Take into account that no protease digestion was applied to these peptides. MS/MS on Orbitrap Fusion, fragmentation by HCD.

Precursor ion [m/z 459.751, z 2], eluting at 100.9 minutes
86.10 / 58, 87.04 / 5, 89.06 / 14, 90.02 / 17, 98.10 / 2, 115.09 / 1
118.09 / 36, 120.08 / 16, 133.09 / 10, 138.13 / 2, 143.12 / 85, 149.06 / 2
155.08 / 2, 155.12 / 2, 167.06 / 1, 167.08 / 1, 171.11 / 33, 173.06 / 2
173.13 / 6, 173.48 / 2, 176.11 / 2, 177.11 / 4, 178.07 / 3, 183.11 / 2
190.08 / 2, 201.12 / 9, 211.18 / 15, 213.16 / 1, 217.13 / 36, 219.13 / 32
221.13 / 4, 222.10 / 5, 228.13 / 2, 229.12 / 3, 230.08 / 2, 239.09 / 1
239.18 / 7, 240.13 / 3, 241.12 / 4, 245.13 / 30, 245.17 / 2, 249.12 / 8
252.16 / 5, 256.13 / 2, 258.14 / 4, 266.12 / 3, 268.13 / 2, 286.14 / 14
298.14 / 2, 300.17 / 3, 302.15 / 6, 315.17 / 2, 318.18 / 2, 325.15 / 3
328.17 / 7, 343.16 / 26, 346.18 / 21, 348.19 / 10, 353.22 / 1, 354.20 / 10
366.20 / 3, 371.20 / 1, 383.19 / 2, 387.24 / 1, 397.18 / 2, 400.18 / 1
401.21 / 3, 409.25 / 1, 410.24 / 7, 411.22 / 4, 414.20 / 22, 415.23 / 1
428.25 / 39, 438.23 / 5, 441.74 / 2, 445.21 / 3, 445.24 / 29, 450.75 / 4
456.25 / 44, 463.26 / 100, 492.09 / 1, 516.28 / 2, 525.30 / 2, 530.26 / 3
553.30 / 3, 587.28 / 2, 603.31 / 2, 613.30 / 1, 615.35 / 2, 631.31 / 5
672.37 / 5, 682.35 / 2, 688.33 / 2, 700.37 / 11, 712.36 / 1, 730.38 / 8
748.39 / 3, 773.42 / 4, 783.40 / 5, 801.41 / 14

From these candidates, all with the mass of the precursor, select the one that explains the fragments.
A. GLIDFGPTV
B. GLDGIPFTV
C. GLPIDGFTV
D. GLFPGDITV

B. The matched b and y ions number 7 for A, 12 for B, 8 for C and 9 for D.

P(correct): 99%
Peak annotations: L/I immonium at 86.10 | y1 at 118.09 | F immonium at 120.08 | a2 at 143.12 | b2 at 171.11 | internal DG at 173.06 | y2-H2O at 201.12 | internal PF-CO at 217.13 | y2 at 219.13 | internal FT-CO at 221.13 | internal LD at 229.12 | internal PF at 245.13 | internal FT at 249.12 | a3 at 258.14 | b3-H2O at 268.13 | b3 at 286.14 | a4 at 315.17 | b4-H2O at 325.15 | internal PFT-H2O at 328.17 | b4 at 343.16 | internal PFT at 346.18 | y3-H2O at 348.19 | y3 at 366.20 | internal DGIP at 383.19 | internal GIPF at 415.23 | a5 at 428.25 | b5-H2O at 438.23 | y4-H2O at 445.24 | prec-H2O^2+ at 450.75 | b5 at 456.25 | y4 at 463.26 | a6 at 525.30 | b6 at 553.30 | y6-H2O at 615.35 | a7 at 672.37 | b7-H2O at 682.35 | b7 at 700.37 | y7-H2O at 730.38 | y7 at 748.39 | a8 at 773.42 | b8-H2O at 783.40 | b8 at 801.41